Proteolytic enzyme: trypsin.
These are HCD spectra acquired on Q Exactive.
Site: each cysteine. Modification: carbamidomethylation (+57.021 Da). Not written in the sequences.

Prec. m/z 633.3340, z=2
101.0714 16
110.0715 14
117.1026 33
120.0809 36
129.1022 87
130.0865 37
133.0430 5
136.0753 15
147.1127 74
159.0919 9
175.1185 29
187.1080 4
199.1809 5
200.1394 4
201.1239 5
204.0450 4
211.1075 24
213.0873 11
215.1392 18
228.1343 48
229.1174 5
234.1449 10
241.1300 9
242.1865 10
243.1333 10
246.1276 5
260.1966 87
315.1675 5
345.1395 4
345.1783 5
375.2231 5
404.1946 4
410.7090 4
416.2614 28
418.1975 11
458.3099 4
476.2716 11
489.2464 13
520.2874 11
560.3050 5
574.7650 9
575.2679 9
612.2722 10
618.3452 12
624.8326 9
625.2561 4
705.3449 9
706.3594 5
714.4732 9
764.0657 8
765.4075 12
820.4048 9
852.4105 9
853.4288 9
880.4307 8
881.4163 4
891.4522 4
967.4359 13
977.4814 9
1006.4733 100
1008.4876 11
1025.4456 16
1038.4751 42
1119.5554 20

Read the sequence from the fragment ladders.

With m/z 633.3340 and charge 2+, the precursor has a neutral mass of 1264.653 Da.

y ions, from the C-terminus, starting at water plus a proton (19.018):
y1 147.1127: +128.0949 = K
y2 260.1966: +113.0839 = L/I
y3 375.2231: +115.0265 = D
y5 560.3050: +185.0819 = a mass that would fit A + N, or G + Q
End of the y ladder to MH+: 705.36 = an open gap

Reading from the N-terminal end, the b series starts at a proton (1.007):
b? 520.2874: +519.2801 = an open gap
b? 706.3594: +186.0720 = W
b? 820.4048: +114.0454 = N
b? 891.4522: +71.0474 = A
b? 1006.4733: +115.0211 = D
b? 1119.5554: +113.0821 = L/I
Subtracting water and the last b ion from MH+: 128.09 = K

Result: <gap 519.2801>WNADLK, incomplete where a mass is shown. L = Leu or Ile.

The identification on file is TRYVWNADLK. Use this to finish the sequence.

TRYV accounts for the 519.2801 gap (calc. 519.281).
The whole peptide comes to 1264.656 Da, against 1264.653 measured.

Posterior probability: 0.99
Peak identities:
147.11 y(1)
260.20 y(2)
375.22 y(3)
560.31 y(5)
520.29 b(4)
706.36 b(5)
820.40 b(6)
410.71 b(6)^2
891.45 b(7)
1006.47 b(8)
1119.56 b(9)
129.10 y(1)-H2O
130.09 y(1)-NH3
242.19 y(2)-H2O
241.13 b(2)-NH3
404.19 b(3)-NH3
136.08 imm Y
159.09 imm W